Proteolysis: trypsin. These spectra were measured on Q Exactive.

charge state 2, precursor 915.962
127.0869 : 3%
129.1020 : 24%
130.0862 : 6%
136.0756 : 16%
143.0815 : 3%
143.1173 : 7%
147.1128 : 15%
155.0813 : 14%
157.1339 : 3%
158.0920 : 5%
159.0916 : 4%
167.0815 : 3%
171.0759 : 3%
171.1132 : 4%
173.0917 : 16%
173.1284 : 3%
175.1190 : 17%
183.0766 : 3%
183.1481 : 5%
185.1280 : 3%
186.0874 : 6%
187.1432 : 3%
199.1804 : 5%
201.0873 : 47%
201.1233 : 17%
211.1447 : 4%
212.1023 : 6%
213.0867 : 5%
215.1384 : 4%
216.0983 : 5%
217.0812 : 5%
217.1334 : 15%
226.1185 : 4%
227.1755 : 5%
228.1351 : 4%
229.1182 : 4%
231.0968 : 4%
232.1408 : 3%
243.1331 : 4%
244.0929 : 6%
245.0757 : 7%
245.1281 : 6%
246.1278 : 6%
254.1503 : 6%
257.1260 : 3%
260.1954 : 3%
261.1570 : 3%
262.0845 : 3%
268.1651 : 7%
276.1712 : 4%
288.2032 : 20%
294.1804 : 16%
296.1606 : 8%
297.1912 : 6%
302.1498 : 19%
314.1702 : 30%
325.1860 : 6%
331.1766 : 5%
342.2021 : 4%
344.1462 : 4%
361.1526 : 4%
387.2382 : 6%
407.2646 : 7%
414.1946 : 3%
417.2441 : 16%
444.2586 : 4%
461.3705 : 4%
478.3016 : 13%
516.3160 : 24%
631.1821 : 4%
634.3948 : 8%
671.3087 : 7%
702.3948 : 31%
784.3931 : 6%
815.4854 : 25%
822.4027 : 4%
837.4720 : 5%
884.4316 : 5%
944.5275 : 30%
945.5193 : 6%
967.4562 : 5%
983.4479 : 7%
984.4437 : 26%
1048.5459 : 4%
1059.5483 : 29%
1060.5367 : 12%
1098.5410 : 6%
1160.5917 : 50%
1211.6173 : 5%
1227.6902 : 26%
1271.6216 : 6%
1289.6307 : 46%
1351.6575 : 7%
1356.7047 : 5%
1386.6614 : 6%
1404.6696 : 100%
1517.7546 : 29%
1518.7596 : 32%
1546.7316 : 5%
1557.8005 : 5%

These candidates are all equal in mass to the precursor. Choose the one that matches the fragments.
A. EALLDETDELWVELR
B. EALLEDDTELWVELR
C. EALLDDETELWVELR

EALLDETDELWVELR, labeled A. The b and y ions that match come to 14 for A, 12 for B and 12 for C.

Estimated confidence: 0.99
Matched peaks: y(11) 1404.6696 | y(9) 1160.5917 | b(2) 201.0873 | y(10) 1289.6307 | y(12)+i 1518.7596 | y(5) 702.3948 | y(7) 944.5275 | b(3) 314.1702 | y(8) 1059.5483 | y(12) 1517.7546 | y(6) 815.4854 | y(4) 516.3160 | y(2) 288.2032 | y(1) 175.1190 | internal-LD-CO 201.1233 | a(2) 173.0917 | y(3) 417.2441 | b(3)-H2O 296.1606 | internal-DE 245.0757 | y(11)-H2O 1386.6614 | y(10)-H2O 1271.6216 | internal-LL-CO 199.1804 | internal-LL 227.1755 | internal-ET-H2O 213.0867 | y(1)-NH3 158.0920 | internal-TD 217.0812 | internal-ET 231.0968 | internal-LLD 342.2021 | internal-LD 229.1182 | immonium W 159.0916 | internal-EL 243.1331 | internal-EL-CO 215.1384 | internal-AL 185.1280 | b(2)-H2O 183.0766 | internal-AL-CO 157.1339